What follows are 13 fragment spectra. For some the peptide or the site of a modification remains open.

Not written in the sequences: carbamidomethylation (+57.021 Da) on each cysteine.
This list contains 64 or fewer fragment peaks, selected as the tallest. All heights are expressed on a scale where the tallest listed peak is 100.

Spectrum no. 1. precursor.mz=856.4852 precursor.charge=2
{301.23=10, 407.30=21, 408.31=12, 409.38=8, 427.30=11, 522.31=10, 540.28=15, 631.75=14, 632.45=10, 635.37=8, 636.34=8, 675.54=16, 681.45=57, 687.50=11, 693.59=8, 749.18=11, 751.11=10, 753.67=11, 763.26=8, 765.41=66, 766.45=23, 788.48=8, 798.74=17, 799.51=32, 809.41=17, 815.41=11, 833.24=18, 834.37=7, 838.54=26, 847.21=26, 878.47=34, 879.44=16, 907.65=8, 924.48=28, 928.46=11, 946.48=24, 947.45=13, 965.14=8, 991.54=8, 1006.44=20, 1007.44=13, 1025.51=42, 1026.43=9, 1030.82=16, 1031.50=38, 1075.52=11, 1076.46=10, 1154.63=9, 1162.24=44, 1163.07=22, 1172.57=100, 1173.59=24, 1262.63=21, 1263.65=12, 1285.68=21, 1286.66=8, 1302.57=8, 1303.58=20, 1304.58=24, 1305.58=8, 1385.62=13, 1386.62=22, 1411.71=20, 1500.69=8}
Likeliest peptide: ELALIFTDQPGLLGPK
Reliability: very likely
Alternative assignments: none close
Fragment annotation:
301.23 y_3
427.30 b_4
522.31 b_5-H2O
540.28 b_5
681.45 y_7
687.50 b_6
788.48 b_7
809.41 y_8
907.65 y_9-NH3
924.48 y_9
1025.51 y_10
1026.43 y_10 isotope
1031.50 b_9
1154.63 y_11-H2O
1172.57 y_11
1173.59 y_11 isotope
1285.68 y_12
1286.66 y_12 isotope
1411.71 b_13

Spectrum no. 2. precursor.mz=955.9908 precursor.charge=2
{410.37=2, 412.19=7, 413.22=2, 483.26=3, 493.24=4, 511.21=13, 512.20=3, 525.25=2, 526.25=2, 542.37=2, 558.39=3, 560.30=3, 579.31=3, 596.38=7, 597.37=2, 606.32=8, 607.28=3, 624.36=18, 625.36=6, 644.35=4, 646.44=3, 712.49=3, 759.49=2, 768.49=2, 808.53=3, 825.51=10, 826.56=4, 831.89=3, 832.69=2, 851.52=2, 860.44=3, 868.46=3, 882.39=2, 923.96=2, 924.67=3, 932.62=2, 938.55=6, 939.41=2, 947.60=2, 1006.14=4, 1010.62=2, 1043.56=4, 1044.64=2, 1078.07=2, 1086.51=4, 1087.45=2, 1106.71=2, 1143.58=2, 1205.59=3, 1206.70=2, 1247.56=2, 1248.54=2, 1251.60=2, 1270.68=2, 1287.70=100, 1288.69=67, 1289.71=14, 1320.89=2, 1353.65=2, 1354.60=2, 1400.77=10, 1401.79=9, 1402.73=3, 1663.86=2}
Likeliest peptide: TM[Oxidation]YVIPFSMGPIGGPLSK
Reliability: very likely
Alternative assignments: none close
Fragment annotation:
412.19 b_3
413.22 b_3 isotope
493.24 b_4-H2O
511.21 b_4
512.20 b_4 isotope
558.39 y_6
596.38 a_5
606.32 b_5-H2O
624.36 b_5
625.36 b_5 isotope
644.35 y_13++
768.49 y_8
808.53 y_9-NH3
825.51 y_9
826.56 y_9 isotope
831.89 y_16++
868.46 b_7
938.55 y_10-H2O
939.41 y_10-H2O isotope
1043.56 y_11
1044.64 y_11 isotope
1086.51 b_9
1087.45 b_9 isotope
1143.58 b_10
1287.70 y_13
1288.69 y_13 isotope
1353.65 b_12
1354.60 b_12 isotope
1400.77 y_14
1401.79 y_14 isotope

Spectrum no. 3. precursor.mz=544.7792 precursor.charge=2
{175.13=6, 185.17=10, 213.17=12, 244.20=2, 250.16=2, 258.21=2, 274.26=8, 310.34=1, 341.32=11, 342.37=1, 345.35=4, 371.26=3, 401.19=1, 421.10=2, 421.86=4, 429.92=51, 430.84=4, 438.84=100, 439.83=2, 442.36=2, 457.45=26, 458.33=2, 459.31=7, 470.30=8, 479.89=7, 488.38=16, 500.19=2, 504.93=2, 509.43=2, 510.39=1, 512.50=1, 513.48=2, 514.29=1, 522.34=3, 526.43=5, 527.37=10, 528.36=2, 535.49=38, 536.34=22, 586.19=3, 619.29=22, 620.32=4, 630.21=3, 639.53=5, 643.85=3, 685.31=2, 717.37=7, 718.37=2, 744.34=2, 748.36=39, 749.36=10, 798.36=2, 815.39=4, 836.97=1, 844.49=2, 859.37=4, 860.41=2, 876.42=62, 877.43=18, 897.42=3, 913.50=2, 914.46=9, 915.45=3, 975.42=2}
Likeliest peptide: IVQECNAVR
Reliability: near certain
Alternative assignments: none close
Fragment annotation:
175.13 y_1
185.17 a_2
213.17 b_2
274.26 y_2
341.32 b_3
345.35 y_3
429.92 y_7-H2O++
438.84 y_7++
459.31 y_4
470.30 b_4
488.38 y_8++
535.49 parent-H2O++
619.29 y_5
620.32 y_5 isotope
630.21 b_5
744.34 b_6
748.36 y_6
749.36 y_6 isotope
798.36 b_7-NH3
815.39 b_7
859.37 y_7-NH3
860.41 y_7-NH3 isotope
876.42 y_7
877.43 y_7 isotope
897.42 b_8-NH3
914.46 b_8
915.45 b_8 isotope

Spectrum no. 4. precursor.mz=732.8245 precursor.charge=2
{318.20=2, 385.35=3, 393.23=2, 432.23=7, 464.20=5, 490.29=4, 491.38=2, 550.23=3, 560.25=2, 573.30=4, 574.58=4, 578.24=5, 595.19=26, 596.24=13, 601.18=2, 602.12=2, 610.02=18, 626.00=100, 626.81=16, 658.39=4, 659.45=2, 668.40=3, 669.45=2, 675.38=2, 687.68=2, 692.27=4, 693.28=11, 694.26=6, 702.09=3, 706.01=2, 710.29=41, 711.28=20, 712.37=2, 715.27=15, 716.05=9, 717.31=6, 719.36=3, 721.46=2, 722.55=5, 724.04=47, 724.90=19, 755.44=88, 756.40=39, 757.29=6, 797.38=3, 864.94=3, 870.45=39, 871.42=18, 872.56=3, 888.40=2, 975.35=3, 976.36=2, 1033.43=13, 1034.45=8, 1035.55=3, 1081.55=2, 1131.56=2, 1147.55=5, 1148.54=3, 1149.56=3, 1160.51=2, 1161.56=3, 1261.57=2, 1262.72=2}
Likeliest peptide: DMANYDPPAGGATGK
Reliability: near certain
Alternative assignments: none close
Fragment annotation:
318.20 b_3
432.23 b_4
490.29 y_6
578.24 b_5-NH3
595.19 b_5
596.24 b_5 isotope
610.02 y_13++
658.39 y_8
659.45 y_8 isotope
675.38 y_14++
692.27 b_6-H2O
693.28 b_6-NH3
694.26 b_6-NH3 isotope
710.29 b_6
711.28 b_6 isotope
724.04 parent-H2O++
755.44 y_9
756.40 y_9 isotope
870.45 y_10
871.42 y_10 isotope
975.35 b_9
976.36 b_9 isotope
1033.43 y_11
1034.45 y_11 isotope
1147.55 y_12
1148.54 y_12 isotope
1160.51 b_12
1261.57 b_13
1262.72 b_13 isotope

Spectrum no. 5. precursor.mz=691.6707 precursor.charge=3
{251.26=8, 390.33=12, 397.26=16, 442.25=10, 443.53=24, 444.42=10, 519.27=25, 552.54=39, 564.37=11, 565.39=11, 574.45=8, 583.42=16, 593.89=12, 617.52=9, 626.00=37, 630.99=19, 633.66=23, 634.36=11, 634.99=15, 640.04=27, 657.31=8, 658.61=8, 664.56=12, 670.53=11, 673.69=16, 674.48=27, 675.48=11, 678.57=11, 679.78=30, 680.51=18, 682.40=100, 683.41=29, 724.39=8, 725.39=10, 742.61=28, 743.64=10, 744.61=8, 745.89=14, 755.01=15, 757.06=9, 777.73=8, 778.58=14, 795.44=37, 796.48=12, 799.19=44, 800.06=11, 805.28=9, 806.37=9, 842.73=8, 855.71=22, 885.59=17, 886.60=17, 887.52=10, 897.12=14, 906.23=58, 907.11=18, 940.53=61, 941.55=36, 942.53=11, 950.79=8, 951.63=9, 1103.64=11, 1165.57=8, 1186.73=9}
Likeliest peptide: DM[Oxidation]TLLNSMDKILYESQR
Reliability: near certain
Alternative assignments: none close
Fragment annotation:
251.26 y_4-H2O++
390.33 y_3
519.27 y_4 or b_9++
574.45 b_10-H2O++
583.42 b_10++
630.99 b_11-H2O++
640.04 b_11++
682.40 y_5
683.41 y_5 isotope
742.61 y_12++
777.73 b_13++
795.44 y_6
796.48 y_6 isotope
799.19 y_13++
842.73 b_14++
855.71 y_14++
906.23 y_15++
1165.57 b_10

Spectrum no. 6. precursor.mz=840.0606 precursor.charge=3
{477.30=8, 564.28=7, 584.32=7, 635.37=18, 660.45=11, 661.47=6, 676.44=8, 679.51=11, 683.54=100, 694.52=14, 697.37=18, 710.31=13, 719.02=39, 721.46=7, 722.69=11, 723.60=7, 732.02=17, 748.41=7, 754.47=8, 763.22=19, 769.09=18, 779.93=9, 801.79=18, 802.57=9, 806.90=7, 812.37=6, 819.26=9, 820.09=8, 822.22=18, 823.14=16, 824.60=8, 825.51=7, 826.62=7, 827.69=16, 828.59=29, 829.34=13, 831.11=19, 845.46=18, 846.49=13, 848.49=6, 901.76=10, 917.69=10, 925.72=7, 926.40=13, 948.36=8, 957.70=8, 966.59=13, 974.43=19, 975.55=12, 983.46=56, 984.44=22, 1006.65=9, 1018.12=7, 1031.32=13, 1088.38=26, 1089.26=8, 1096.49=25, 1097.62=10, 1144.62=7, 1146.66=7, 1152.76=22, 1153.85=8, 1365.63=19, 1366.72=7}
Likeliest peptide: DVEDEEDWIREKEPIASSTNR
Reliability: near certain
Alternative assignments: none close
Fragment annotation:
477.30 y_4
564.28 y_5
635.37 y_6
694.52 y_12++
748.41 y_7
845.46 y_8
901.76 y_15++
974.43 y_9
975.55 y_9 isotope
1088.38 y_18++
1152.76 y_19++

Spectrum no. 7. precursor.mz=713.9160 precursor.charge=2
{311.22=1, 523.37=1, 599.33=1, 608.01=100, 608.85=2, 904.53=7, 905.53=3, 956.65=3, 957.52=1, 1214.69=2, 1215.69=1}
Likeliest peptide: LVPNVPFQMLLR
Reliability: toss-up
Alternative assignments: none close
Fragment annotation:
523.37 b_5
608.01 y_10++
904.53 y_7
905.53 y_7 isotope
1214.69 y_10
1215.69 y_10 isotope

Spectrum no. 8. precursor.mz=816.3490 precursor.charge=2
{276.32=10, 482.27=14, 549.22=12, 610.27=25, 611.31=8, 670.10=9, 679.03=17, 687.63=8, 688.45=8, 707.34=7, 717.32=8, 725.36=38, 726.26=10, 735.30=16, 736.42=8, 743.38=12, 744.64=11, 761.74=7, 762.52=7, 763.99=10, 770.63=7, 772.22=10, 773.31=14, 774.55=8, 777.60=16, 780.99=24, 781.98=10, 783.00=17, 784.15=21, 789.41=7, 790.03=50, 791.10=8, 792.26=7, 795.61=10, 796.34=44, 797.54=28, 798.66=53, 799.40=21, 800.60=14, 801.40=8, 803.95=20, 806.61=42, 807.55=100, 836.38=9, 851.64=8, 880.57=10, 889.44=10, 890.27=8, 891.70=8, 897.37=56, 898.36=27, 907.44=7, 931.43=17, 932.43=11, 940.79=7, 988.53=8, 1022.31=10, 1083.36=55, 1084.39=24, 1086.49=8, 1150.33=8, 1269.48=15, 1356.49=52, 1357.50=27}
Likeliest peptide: FQSGEWTADQCFR
Reliability: near certain
Alternative assignments: none close
Fragment annotation:
482.27 y_3
549.22 b_5
610.27 y_4
611.31 y_4 isotope
679.03 y_11++
717.32 b_6-H2O
725.36 y_5
726.26 y_5 isotope
735.30 b_6
736.42 b_6 isotope
796.34 y_6
797.54 y_6 isotope
807.55 parent-H2O++
836.38 b_7
889.44 b_8-H2O
897.37 y_7
898.36 y_7 isotope
907.44 b_8
1022.31 b_9
1083.36 y_8
1084.39 y_8 isotope
1150.33 b_10
1269.48 y_10
1356.49 y_11
1357.50 y_11 isotope

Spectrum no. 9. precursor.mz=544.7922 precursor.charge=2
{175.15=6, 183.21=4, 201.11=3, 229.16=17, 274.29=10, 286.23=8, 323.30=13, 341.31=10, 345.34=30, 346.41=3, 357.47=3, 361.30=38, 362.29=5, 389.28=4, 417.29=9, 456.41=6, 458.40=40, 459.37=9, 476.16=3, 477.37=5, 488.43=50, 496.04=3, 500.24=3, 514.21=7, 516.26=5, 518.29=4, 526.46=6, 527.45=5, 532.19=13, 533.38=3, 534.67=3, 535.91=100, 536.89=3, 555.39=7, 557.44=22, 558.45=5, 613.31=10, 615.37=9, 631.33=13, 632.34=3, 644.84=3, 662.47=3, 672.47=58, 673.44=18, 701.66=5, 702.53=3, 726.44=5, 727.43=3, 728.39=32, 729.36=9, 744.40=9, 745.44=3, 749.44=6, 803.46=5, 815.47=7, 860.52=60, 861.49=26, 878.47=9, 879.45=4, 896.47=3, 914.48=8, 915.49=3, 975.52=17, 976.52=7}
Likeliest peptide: IDGMDVLAVR
Reliability: near certain
Alternative assignments: none close
Fragment annotation:
175.15 y_1
201.11 a_2
229.16 b_2
274.29 y_2
286.23 b_3
345.34 y_3
389.28 a_4
417.29 b_4
458.40 y_4
459.37 y_4 isotope
488.43 y_9++
514.21 b_5-H2O
532.19 b_5
533.38 b_5 isotope
535.91 parent-H2O++
557.44 y_5
558.45 y_5 isotope
613.31 b_6-H2O
631.33 b_6
632.34 b_6 isotope
672.47 y_6
673.44 y_6 isotope
726.44 b_7-H2O
744.40 b_7
745.44 b_7 isotope
803.46 y_7
815.47 b_8
860.52 y_8
861.49 y_8 isotope
896.47 b_9-H2O
914.48 b_9
915.49 b_9 isotope
975.52 y_9
976.52 y_9 isotope

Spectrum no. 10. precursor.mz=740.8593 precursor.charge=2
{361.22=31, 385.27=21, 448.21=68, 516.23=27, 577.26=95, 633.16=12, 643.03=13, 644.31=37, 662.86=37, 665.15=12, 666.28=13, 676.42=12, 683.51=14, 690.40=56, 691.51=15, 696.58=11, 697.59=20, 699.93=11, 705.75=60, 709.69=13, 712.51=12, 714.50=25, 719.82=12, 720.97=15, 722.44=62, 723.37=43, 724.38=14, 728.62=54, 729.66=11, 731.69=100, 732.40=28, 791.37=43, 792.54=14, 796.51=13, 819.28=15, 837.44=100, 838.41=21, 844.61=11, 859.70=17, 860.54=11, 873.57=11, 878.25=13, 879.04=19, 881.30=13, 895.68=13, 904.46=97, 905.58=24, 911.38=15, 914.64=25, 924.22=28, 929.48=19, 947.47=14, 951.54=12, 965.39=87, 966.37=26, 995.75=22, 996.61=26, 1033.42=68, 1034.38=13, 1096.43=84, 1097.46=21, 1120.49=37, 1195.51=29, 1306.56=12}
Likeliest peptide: GVEVMQFIESGER
Reliability: near certain
Alternative assignments: none close
Fragment annotation:
361.22 y_3
385.27 b_4
448.21 y_4
516.23 b_5
577.26 y_5
644.31 b_6
662.86 y_11++
690.40 y_6
691.51 y_6 isotope
712.51 y_12++
731.69 parent-H2O++
791.37 b_7
792.54 b_7 isotope
837.44 y_7
838.41 y_7 isotope
904.46 b_8
905.58 b_8 isotope
947.47 y_8-H2O
965.39 y_8
966.37 y_8 isotope
1033.42 b_9
1034.38 b_9 isotope
1096.43 y_9
1097.46 y_9 isotope
1120.49 b_10
1195.51 y_10
1306.56 b_12

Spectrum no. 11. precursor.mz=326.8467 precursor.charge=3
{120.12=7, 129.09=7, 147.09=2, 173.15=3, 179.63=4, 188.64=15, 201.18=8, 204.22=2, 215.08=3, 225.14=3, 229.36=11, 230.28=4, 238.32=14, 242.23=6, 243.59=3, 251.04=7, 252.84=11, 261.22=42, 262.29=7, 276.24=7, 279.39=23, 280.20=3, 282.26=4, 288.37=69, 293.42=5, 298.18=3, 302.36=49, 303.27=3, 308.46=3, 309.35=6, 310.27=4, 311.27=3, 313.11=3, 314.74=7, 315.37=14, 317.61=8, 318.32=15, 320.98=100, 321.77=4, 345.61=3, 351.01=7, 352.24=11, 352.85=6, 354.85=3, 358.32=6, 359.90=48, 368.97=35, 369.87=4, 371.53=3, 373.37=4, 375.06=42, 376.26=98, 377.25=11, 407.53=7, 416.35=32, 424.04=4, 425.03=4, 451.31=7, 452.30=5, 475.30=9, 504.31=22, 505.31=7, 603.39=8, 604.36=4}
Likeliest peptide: FKVEVDGGK
Reliability: near certain
Alternative assignments: none close
Fragment annotation:
147.09 y_1
204.22 y_2
229.36 y_5-H2O++
238.32 y_5++
252.84 b_4++
261.22 y_3
276.24 b_2
302.36 b_5++
320.98 parent-H2O+++
352.24 y_7++
359.90 b_6++
376.26 y_4
377.25 y_4 isotope
416.35 y_8++
475.30 y_5
504.31 b_4
505.31 b_4 isotope
603.39 b_5

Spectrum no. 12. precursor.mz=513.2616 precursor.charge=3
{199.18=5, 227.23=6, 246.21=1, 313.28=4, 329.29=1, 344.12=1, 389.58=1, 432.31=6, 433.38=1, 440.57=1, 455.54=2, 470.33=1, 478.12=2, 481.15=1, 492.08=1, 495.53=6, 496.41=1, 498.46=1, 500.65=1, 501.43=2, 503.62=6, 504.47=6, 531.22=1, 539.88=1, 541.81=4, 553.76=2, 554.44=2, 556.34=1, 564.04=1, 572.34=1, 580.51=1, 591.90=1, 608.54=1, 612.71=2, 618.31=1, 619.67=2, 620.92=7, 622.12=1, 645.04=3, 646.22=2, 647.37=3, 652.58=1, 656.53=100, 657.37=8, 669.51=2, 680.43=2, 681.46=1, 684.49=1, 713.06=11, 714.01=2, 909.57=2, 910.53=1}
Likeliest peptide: ILADKYGMDVGEAR
Reliability: near certain
Alternative assignments: none close
Fragment annotation:
199.18 a_2
227.23 b_2
432.31 y_4
433.38 y_4 isotope
495.53 b_9-H2O++
504.47 b_9++
620.92 y_11++
656.53 y_12++
713.06 y_13++

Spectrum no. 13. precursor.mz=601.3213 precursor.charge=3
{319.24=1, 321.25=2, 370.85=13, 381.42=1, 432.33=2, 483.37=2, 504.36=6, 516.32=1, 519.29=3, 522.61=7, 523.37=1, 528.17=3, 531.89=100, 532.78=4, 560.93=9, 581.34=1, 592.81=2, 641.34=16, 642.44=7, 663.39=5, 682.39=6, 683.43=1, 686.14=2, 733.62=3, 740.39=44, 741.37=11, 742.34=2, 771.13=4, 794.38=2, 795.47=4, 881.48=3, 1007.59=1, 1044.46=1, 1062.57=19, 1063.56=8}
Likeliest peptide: HFDQLVPGIIYSLGDK
Reliability: near certain
Alternative assignments: none close
Fragment annotation:
321.25 b_5++
370.85 b_6++
483.37 y_9++
504.36 b_9++
519.29 y_5
528.17 b_4
531.89 y_10++
560.93 b_10++
641.34 b_5
682.39 y_6
683.43 y_6 isotope
686.14 b_12++
733.62 b_13-H2O++
740.39 b_6
741.37 b_6 isotope
771.13 b_14++
795.47 y_7
1007.59 b_9
1062.57 y_10
1063.56 y_10 isotope

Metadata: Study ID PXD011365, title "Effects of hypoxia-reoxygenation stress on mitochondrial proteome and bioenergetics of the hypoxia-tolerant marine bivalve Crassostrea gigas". The biological source of the sample is Magallana gigas. Cleavage enzyme: trypsin. Fragments were measured at unit resolution, so match them within 0.5 m/z.